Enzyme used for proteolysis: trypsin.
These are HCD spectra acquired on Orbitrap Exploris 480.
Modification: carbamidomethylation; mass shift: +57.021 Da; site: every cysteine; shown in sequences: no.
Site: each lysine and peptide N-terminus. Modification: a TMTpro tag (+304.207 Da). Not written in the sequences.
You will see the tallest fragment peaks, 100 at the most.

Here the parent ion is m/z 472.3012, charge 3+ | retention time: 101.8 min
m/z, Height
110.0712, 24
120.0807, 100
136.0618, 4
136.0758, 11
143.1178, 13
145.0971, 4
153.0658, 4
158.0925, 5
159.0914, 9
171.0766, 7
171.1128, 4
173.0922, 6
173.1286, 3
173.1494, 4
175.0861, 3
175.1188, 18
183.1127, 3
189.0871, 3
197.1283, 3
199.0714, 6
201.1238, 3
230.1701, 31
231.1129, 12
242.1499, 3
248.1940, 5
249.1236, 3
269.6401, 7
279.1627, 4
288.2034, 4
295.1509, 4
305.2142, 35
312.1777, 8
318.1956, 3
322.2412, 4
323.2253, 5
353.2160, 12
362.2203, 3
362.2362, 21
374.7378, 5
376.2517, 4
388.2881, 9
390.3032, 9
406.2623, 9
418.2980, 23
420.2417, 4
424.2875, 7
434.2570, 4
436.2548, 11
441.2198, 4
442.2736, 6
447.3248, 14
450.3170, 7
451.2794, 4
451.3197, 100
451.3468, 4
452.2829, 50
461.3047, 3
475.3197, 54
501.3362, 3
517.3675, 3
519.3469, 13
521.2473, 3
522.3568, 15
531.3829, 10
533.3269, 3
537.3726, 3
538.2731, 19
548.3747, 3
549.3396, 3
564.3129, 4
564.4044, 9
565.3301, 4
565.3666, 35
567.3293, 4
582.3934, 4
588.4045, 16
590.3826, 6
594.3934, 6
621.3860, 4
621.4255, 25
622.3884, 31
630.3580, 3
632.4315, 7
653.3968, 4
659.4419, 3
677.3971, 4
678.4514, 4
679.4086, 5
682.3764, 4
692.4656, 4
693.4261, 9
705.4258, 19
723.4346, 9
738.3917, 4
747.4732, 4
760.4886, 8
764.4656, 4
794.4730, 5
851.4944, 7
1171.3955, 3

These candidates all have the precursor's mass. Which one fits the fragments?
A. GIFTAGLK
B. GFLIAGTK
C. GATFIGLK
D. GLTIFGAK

A

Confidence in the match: near certain, 99%
Matched peaks: 120.0807 F immonium; 242.1499 AGL internal; 305.2142 whole tag; 362.2362 b1; 447.3248 a2; 451.3197 y1; 475.3197 b2; 564.4044 y2; 594.3934 a3; 621.4255 y3; 622.3884 b3; 692.4656 y4; 705.4258 b4-H2O; 723.4346 b4; 794.4730 b5; 851.4944 b6